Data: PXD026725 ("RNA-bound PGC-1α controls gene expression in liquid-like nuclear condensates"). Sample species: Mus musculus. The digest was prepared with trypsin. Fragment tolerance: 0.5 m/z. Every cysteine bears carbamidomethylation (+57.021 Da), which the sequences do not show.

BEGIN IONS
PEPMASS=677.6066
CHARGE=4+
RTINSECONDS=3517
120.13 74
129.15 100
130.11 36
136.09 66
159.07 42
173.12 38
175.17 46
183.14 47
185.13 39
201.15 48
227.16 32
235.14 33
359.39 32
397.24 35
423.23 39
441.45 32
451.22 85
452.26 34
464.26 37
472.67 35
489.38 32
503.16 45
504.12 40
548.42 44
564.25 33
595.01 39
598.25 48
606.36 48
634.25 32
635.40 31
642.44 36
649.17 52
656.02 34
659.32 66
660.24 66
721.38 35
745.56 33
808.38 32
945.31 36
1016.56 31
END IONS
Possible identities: {"KQPSGTVPLSVTAALQLAHSQEDSSR": 0.90}
Theoretical neutral mass: 2706.3937 Da
Bonds covered: 8 of 25
Organism: Mus musculus
Stretches of unproven order: K1-Q2, P3-S4, G5-L17, Q21-E22, D23-S25
Assigned peaks: {"b(2)++": 129.15, "y(1)": 175.17, "y(4)": 464.26, "y(8)": 945.31, "y(6)": 721.38, "y(7)": 808.38, "b(13)++ or b(19)+++": 634.25, "b(4)": 441.45, "y(9)": 1016.56}